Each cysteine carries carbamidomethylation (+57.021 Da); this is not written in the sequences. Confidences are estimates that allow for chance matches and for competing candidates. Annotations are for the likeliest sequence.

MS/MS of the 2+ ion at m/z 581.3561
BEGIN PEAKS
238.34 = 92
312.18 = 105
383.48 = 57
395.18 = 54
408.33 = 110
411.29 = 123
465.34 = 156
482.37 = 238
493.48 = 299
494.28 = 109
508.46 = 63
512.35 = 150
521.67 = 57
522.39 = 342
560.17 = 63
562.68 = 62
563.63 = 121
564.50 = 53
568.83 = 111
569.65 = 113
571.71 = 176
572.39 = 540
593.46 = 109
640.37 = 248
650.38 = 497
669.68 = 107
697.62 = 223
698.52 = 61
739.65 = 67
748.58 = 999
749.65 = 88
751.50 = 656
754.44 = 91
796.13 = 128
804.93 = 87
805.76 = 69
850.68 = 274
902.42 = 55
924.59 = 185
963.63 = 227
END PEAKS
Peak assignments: 238.34 is y2; 408.33 is y4; 465.34 is y5; 522.39 is y6; 593.46 is y7; 650.38 is y8; 751.50 is y9; 850.68 is y10; 963.63 is y11; 482.37 is y11++; 312.18 is b3; 411.29 is b4; 512.35 is b5; 569.65 is b6; 640.37 is b7; 697.62 is b8; 754.44 is b9; 924.59 is b11; 383.48 is a4; 572.39 is precursor-H2O++; 698.52 is b8 iso1
What it could be: {"VVLVTGAGGGLGR(+6)": "99%"}
Mass error: +0.3 ppm; Intensity explained: 62%; Bonds covered: 9 of 12; Organism: Mus musculus; Observed mass: 1160.698 Da; Residues the ladder does not order: G10-L11, G12-R13

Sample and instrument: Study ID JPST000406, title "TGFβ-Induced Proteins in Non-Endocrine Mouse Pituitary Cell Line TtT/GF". Biological source: Mus musculus. Sample details: strain: TtT/GF; material: cultured cells; silac mix: vehicle (light) and SB431542 TGFβ receptor I inhibitor (heavy); fraction: fraction 14. Proteins were subjected to digestion with trypsin. Instrument = LTQ Orbitrap. Fragment masses are of low resolution, good to about 0.5 m/z.